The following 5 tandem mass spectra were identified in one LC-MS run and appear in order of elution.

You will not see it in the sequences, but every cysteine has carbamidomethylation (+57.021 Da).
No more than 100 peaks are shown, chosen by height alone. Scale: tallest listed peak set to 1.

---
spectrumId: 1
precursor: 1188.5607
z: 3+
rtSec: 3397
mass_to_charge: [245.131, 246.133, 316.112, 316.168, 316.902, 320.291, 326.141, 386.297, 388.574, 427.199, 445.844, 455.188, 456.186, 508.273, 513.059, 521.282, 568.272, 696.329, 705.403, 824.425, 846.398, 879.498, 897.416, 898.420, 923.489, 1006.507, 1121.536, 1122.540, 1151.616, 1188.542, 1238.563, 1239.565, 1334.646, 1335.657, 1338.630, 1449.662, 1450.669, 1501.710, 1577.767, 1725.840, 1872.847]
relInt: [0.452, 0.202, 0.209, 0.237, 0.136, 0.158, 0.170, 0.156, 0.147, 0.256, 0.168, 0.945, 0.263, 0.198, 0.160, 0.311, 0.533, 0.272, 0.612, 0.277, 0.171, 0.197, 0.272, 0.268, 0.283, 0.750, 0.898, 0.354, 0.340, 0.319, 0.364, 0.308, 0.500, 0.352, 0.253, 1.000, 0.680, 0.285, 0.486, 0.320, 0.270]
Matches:
#1 TSHEIQKVEVM[Oxidation]DYDFFKDNVDWDAIQAFR picked at isotope +1	0.99
Chemical formula: C160H232N40O51S; Bond coverage: 12 of 28; Source protein: Pyruvate:ferredoxin oxidoreductase (nifJ, E6MEU9); Neutral mass: 3562.660 Da (M+1 peak)
Fragment ions: y(4)+ (521.28); y(6)+ (705.40); y(8)+ (1006.51); y(9)+ (1121.54); y(11)+ (1334.65); y(12)+ (1449.66); y(13)+ (1577.77); b(4)+ (455.19); b(5)+ (568.27); b(6)+ (696.33); b(7)+ (824.43); b(8)+ (923.49); y(9)+ isotope (1122.54); y(11)+ isotope (1335.66); y(12)+ isotope (1450.67)

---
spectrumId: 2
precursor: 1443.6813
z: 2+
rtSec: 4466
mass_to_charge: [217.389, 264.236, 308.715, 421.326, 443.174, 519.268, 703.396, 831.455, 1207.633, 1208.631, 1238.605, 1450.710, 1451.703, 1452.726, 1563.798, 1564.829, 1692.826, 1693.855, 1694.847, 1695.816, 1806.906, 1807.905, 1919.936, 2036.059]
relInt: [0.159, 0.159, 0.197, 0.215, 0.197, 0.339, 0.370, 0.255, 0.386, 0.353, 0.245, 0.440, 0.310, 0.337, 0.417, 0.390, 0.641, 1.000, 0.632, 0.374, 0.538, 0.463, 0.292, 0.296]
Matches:
#1 TGLSMDDMDLIELNEAFSAQALACIR picked at isotope +2	0.90
Chemical formula: C121H198N32O43S3; Bond coverage: 7 of 25; Source protein: Acetyl-CoA acetyltransferase (HMP0721_1667, E6MHW2); Neutral mass: 2885.348 Da (M+2 peak)
Fragment ions: y(4)+ (519.27); y(6)+ (703.40); y(7)+ (831.46); y(11)+ (1207.63); y(13)+ (1450.71); y(14)+ (1563.80); y(15)+ (1692.83); y(11)+ isotope (1208.63); y(13)+ isotope (1451.70)

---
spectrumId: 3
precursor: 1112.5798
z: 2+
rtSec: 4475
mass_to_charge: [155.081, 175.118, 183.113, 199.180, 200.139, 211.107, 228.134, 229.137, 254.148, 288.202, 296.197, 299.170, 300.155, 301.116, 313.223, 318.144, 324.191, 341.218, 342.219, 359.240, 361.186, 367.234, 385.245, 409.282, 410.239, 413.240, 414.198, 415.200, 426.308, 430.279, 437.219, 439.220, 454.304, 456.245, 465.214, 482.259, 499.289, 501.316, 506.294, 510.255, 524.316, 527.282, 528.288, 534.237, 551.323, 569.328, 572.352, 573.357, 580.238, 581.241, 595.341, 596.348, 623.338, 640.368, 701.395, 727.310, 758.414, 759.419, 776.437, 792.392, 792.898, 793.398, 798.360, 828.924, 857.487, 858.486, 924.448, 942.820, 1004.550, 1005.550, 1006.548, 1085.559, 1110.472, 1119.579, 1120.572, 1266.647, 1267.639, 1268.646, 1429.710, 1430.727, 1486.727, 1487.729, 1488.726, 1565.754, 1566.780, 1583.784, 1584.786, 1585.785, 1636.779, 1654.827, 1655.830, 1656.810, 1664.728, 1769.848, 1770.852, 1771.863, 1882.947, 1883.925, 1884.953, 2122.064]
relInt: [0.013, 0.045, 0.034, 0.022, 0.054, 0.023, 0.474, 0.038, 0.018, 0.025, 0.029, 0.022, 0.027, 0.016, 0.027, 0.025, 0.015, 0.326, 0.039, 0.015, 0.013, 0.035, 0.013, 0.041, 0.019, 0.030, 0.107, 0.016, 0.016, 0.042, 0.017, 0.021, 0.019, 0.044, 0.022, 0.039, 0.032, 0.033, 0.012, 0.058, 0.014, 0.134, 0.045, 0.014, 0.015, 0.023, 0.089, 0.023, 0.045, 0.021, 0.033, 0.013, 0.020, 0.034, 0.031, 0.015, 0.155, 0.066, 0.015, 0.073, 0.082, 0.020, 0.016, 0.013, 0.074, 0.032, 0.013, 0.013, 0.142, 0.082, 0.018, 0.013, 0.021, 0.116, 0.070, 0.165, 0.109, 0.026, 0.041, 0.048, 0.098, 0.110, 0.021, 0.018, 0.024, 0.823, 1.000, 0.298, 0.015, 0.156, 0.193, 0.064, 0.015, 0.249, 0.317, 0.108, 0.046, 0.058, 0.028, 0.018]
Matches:
#1 INLIDAPGYFDFVGEAAAALR picked at isotope +1	0.99
Chemical formula: C103H155N25O30; Bond coverage: 19 of 20; Source protein: Elongation factor G (fusA, E6MJ20); Neutral mass: 2223.145 Da (M+1 peak)
Fragment ions: y(1)+ (175.12); y(2)+ (288.20); y(3)+ (359.24); y(4)+ (430.28); y(5)+ (501.32); y(6)+ (572.35); y(7)+ (701.40); y(8)+ (758.41); y(9)+ (857.49); y(10)+ (1004.55); y(11)+ (1119.58); y(12)+ (1266.65); y(13)+ (1429.71); y(14)+ (1486.73); y(15)+ (1583.78); y(15)++ (792.39); y(16)+ (1654.83); y(17)+ (1769.85); y(18)+ (1882.95); b(2)+ (228.13); b(3)+ (341.22); b(4)+ (454.30); b(5)+ (569.33); b(6)+ (640.37); y(15)-H2O+ (1565.75); b(2)-NH3+ (211.11); b(3)-NH3+ (324.19); b(5)-H2O+ (551.32); b(6)-NH3+ (623.34); b(8)-H2O+ (776.44); a(2)+ (200.14); a(3)+ (313.22); a(4)+ (426.31); internal-PG (155.08); internal-IDA (300.16); internal-PGY (318.14); internal-LIDA (413.24); internal-NLID (456.25); internal-PGYF (465.21); internal-PGYFD (580.24); internal-PGYFDF (727.31); b(2)+ isotope (229.14); b(3)+ isotope (342.22); y(6)+ isotope (573.36); internal-PGYFD isotope (581.24); y(8)+ isotope (759.42); y(15)++ isotope (792.90); y(15)++ 2nd isotope (793.40); y(9)+ isotope (858.49); y(10)+ isotope (1005.55); y(10)+ 2nd isotope (1006.55); y(14)+ isotope (1487.73); y(14)+ 2nd isotope (1488.73); y(15)+ isotope (1584.79); y(15)+ 2nd isotope (1585.79); y(16)+ isotope (1655.83); y(17)+ isotope (1770.85); y(17)+ 2nd isotope (1771.86)

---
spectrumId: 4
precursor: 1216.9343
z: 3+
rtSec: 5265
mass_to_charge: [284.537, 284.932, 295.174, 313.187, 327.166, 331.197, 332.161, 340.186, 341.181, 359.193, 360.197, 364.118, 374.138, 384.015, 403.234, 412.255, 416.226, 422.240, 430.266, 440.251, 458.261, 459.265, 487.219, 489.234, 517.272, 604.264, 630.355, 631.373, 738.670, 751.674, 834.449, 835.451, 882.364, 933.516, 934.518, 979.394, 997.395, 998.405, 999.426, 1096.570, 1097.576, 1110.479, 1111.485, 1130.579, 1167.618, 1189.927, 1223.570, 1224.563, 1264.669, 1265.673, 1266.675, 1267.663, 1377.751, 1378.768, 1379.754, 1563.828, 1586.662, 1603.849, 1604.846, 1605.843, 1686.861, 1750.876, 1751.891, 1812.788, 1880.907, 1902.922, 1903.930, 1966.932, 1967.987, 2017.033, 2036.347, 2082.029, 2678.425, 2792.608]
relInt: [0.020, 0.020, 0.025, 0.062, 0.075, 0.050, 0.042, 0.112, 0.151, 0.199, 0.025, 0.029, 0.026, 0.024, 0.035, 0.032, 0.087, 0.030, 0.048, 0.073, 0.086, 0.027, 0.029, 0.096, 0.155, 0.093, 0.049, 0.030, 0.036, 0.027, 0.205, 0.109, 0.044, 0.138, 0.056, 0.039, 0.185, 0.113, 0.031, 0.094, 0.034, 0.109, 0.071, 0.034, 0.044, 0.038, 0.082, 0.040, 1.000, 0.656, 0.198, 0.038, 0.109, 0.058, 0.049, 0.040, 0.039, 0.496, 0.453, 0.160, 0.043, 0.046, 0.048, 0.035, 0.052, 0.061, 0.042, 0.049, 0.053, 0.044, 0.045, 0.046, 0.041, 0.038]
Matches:
#1 GSTIVPLYDDMFDILSEM[Oxidation]PELPAYVGFITGPSR picked at isotope +2	0.85
Chemical formula: C166H252N36O52S2; Bond coverage: 13 of 32; Source protein: LUD domain-containing protein (HMP0721_2472, E6MKD6); Neutral mass: 3647.781 Da (M+2 peak)
Fragment ions: y(4)+ (416.23); y(5)+ (517.27); y(6)+ (630.36); y(8)+ (834.45); y(9)+ (933.52); y(10)+ (1096.57); y(11)+ (1167.62); y(12)+ (1264.67); y(13)+ (1377.75); y(15)+ (1603.85); y(16)+ (1750.88); b(4)+ (359.19); b(5)+ (458.26); b(4)-H2O+ (341.18); b(5)-H2O+ (440.25); a(4)+ (331.20); a(5)+ (430.27); internal-PAY (332.16); internal-PEL (340.19); internal-SEM[Oxidation] (364.12); internal-EM[Oxidation]P (374.14); internal-M[Oxidation]PEL (487.22); internal-PLYD (489.23); internal-PLYDD (604.26); b(4)+ isotope (360.20); b(5)+ isotope (459.27); y(8)+ isotope (835.45); y(9)+ isotope (934.52); y(10)+ isotope (1097.58); y(12)+ isotope (1265.67); y(12)+ 2nd isotope (1266.68); y(15)+ isotope (1604.85); y(15)+ 2nd isotope (1605.84); y(16)+ isotope (1751.89)

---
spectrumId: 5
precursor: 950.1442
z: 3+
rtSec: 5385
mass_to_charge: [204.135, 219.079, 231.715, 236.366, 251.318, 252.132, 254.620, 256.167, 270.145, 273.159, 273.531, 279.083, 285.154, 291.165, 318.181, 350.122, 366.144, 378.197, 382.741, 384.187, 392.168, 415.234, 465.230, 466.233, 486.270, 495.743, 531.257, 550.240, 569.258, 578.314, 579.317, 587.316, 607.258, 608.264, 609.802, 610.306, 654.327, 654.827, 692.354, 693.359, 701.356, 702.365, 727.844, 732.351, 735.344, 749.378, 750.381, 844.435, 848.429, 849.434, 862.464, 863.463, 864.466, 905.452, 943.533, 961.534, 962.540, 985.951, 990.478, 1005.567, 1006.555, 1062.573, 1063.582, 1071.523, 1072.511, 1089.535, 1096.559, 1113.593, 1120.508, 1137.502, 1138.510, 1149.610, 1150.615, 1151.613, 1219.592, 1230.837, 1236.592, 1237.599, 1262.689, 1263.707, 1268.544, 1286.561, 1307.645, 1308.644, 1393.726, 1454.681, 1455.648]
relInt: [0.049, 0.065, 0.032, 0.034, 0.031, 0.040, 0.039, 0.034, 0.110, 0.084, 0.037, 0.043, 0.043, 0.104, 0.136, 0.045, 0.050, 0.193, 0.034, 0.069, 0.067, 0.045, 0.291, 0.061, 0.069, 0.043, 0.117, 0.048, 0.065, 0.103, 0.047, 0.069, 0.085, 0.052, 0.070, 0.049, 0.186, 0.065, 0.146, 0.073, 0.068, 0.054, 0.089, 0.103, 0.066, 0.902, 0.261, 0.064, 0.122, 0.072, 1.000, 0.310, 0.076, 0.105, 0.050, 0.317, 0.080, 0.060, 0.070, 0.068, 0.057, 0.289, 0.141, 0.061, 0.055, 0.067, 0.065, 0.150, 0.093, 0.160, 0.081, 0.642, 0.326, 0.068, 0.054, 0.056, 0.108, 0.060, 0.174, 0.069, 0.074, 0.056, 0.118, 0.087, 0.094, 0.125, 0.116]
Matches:
#1 VAFPATNFGPSFAM[Oxidation]MLSTVIGNISSSGK picked at isotope +1	0.98
Chemical formula: C127H199N31O39S2; Bond coverage: 23 of 27; Source protein: Ribulose bisphosphate carboxylase large chain, catalytic domain protein (HMP0721_2207, E6MJM2); Neutral mass: 2847.411 Da (M+1 peak)
Fragment ions: y(2)+ (204.14); y(3)+ (291.17); y(4)+ (378.20); y(5)+ (465.23); y(6)+ (578.31); y(7)+ (692.35); y(8)+ (749.38); y(9)+ (862.46); y(10)+ (961.53); y(11)+ (1062.57); y(12)+ (1149.61); y(13)+ (1262.69); y(14)+ (1393.73); b(3)+ (318.18); b(4)+ (415.23); b(5)+ (486.27); b(6)+ (587.32); b(7)+ (701.36); b(8)+ (848.43); b(9)+ (905.45); b(11)+ (1089.54); b(12)+ (1236.59); b(13)+ (1307.65); b(14)+ (1454.68); y(3)-H2O+ (273.16); y(8)-NH3+ (732.35); y(10)-H2O+ (943.53); b(11)-H2O+ (1071.52); b(11)-NH3+ (1072.51); b(12)-NH3+ (1219.59); internal-AM[Oxidation] (219.08); internal-PAT-H2O (252.13); internal-PAT (270.15); internal-M[Oxidation]M (279.08); internal-IGN (285.15); internal-AM[Oxidation]M (350.12); internal-PATN (384.19); internal-M[Oxidation]ML (392.17); internal-PATNF (531.26); y(5)+ isotope (466.23); y(6)+ isotope (579.32); y(7)+ isotope (693.36); b(7)+ isotope (702.37); y(8)+ isotope (750.38); b(8)+ isotope (849.43); y(9)+ isotope (863.46); y(9)+ 2nd isotope (864.47); y(10)+ isotope (962.54); y(11)+ isotope (1063.58); y(12)+ isotope (1150.62); y(12)+ 2nd isotope (1151.61); b(12)+ isotope (1237.60); b(13)+ isotope (1308.64)

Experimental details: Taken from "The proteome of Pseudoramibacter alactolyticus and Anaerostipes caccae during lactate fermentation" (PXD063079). The study covers Anaerostipes caccae and Pseudoramibacter alactolyticus. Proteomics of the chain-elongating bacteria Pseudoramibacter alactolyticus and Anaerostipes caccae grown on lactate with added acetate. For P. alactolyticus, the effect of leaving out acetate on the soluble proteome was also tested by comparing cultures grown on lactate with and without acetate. Recorded for this sample: material: cells; time: mid-exponential phase. The proteins had been digested by trypsin. The peptide ions were fragmented by HCD; the mass spectrometer was Q Exactive.